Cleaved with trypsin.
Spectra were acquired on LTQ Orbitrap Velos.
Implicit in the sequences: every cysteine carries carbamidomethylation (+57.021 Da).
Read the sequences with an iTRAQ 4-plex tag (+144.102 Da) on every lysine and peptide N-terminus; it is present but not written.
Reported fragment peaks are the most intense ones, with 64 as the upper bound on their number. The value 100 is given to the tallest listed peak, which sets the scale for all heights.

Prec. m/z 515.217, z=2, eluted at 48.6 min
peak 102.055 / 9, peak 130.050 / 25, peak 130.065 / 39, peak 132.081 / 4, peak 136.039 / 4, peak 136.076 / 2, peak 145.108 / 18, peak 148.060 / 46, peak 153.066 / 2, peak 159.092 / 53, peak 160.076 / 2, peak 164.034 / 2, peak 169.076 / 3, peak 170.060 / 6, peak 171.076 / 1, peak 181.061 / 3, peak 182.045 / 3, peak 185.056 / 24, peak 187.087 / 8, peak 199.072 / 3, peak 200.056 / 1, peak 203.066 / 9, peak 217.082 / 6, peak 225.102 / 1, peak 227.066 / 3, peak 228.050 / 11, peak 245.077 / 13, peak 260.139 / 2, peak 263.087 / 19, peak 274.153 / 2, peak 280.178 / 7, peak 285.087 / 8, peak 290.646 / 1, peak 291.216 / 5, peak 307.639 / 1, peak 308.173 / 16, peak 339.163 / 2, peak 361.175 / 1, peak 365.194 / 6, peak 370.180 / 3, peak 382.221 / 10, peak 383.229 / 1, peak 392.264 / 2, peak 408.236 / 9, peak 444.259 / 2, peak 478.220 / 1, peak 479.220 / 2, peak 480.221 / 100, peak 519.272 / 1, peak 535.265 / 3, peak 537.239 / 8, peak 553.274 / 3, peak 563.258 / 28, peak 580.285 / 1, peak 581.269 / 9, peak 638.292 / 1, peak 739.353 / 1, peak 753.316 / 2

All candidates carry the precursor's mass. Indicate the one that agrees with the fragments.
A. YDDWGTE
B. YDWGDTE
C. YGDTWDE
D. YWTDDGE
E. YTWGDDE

C
Matched ions (b and y): 2 for A, 2 for B, 6 for C, 2 for D and 3 for E.

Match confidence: 99%
Annotated peaks: imm. E = 102.055, y1-H2O = 130.050, imm. Y = 136.076, tag ion = 145.108, y1 = 148.060, imm. W = 159.092, internal DT-H2O = 199.072, internal DT = 217.082, y2-H2O = 245.077, y2 = 263.087, a1 = 280.178, b1 = 308.173, b2 = 365.194, b3 = 480.221, a4 = 553.274, b4-H2O = 563.258, b4 = 581.269